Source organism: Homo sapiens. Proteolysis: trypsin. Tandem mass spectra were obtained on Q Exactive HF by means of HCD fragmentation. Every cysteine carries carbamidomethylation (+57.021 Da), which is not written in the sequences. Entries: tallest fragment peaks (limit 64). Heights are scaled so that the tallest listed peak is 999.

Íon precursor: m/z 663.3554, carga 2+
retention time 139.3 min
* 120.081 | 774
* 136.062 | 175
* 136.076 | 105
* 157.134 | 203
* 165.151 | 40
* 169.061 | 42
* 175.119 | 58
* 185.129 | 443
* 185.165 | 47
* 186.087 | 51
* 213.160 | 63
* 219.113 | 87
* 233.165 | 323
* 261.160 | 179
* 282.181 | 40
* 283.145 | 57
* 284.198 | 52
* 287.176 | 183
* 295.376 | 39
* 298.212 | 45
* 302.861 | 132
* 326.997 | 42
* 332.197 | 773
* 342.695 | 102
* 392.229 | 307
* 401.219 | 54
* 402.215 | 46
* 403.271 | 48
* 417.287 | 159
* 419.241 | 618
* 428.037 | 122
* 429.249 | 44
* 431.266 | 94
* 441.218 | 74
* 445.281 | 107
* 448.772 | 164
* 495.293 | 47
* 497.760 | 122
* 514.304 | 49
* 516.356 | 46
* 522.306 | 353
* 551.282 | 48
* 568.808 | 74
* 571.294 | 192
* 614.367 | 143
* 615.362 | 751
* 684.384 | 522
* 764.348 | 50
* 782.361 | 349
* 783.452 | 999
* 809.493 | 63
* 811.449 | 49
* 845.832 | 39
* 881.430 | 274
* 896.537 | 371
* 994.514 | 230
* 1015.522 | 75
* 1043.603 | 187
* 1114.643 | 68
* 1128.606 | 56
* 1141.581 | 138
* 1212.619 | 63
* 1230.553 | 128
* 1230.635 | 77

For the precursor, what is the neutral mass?
Using (m/z − 1.00728) × 2, the mass is 1324.696 Da.

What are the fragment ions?
F immonium = 120.081, a2 = 157.134, y1 = 175.119, b2 = 185.129, int. LV-28 = 185.165, int. LV = 213.160, int. AF = 219.113, int. FL-28 = 233.165, int. FL = 261.160, b3 = 332.197, y6-98^2 = 342.695, y7-98^2 = 392.229, y3-17 = 402.215, a4 = 417.287, y3 = 419.241, int. AFLV = 431.266, y7^2 = 441.218, b4 = 445.281, y8-98^2 = 448.772, y8^2 = 497.760, y9-98^2 = 522.306, y9^2 = 571.294, precursor-98^2 = 614.367, y5 = 615.362, y6-98 = 684.384, y6-18 = 764.348, y6 = 782.361, y7-98 = 783.452, b8-98 = 809.493, y7 = 881.430, y8-98 = 896.537, y8 = 994.514, y9-98 = 1043.603, y10-98 = 1114.643, y9 = 1141.581, y10 = 1212.619

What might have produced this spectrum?
LAFLVS[+79.9663]PVPFR, confident

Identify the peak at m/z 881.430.
That peak, m/z 881.430, is y7: the last 7 residues (VSPVPFR), charge 1+.